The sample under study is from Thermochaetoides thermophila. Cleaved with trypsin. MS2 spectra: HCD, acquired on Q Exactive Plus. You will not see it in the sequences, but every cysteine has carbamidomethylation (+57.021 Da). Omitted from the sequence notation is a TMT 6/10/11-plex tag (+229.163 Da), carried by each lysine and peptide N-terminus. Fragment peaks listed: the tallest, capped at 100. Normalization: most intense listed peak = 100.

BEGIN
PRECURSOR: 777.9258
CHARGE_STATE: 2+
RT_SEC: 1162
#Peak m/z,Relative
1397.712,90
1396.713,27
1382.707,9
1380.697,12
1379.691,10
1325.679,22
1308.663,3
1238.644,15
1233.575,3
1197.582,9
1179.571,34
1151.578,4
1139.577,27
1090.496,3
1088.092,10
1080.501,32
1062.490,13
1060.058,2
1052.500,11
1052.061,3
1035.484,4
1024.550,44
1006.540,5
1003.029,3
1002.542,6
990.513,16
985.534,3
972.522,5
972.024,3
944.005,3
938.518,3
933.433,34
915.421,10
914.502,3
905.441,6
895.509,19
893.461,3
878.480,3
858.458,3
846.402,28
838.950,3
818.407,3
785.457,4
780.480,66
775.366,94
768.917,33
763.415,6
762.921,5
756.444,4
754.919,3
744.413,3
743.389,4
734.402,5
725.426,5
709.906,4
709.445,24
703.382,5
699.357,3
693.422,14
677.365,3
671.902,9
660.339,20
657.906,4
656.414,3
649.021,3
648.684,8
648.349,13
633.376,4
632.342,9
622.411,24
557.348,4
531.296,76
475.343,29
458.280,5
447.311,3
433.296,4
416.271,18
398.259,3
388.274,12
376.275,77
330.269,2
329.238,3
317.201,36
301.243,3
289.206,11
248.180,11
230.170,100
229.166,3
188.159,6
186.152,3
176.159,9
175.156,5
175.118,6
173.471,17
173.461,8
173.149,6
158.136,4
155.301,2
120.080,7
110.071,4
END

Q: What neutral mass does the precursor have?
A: 1553.837 Da, found by subtracting 1.00728 from the m/z and multiplying the difference by 2.

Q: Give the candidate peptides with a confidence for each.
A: SVDEDASFVK [very high]

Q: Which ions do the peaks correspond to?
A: 376.28 y1, 475.34 y2, 622.41 y3, 709.45 y4, 780.48 y5, 895.51 y6, 1024.55 y7, 1139.58 y8, 1238.64 y9, 317.20 b1, 416.27 b2, 531.30 b3, 660.34 b4, 775.37 b5, 846.40 b6, 933.43 b7, 1080.50 b8, 1179.57 b9, 878.48 y6-NH3, 1006.54 y7-H2O, 398.26 b2-H2O, 915.42 b7-H2O, 1062.49 b8-H2O, 289.21 a1, 388.27 a2, 632.34 a4, 818.41 a6, 905.44 a7, 1151.58 a9, 768.92 precursor-H2O 2+, 120.08 imm(F), 230.17 intact tag

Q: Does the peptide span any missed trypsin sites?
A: It has none.